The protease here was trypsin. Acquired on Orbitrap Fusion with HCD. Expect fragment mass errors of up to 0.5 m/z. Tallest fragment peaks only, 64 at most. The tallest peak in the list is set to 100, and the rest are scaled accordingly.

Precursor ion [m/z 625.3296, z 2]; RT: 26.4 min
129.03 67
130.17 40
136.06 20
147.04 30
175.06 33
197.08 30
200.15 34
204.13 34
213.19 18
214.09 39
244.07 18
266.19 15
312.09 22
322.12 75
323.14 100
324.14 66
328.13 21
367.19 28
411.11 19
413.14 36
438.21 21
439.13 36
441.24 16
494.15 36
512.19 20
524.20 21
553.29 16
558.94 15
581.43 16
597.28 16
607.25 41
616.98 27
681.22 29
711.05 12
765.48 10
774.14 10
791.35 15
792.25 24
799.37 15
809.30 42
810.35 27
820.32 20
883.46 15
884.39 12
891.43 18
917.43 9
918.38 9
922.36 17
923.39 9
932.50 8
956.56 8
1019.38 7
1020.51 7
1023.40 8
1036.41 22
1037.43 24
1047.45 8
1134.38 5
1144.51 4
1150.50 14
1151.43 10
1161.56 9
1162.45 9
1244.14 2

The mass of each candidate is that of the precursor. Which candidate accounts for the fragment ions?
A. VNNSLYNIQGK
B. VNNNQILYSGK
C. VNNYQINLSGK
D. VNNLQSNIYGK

(D)
Per candidate, the matched b and y ions number 9 for A, 7 for B, 7 for C and 12 for D.

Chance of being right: 0.99
Fragment assignments:
m/z 147.04: y1
m/z 204.13: y2
m/z 367.19: y3
m/z 681.22: y6
m/z 809.30: y7
m/z 922.36: y8
m/z 1036.41: y9
m/z 1150.50: y10
m/z 214.09: b2
m/z 328.13: b3
m/z 441.24: b4
m/z 883.46: b8
m/z 129.03: y1-H2O
m/z 791.35: y7-H2O
m/z 792.25: y7-NH3
m/z 1019.38: y9-NH3
m/z 197.08: b2-NH3
m/z 413.14: a4
m/z 136.06: imm. Y
m/z 810.35: y7 isotope
m/z 923.39: y8 isotope
m/z 1151.43: y10 isotope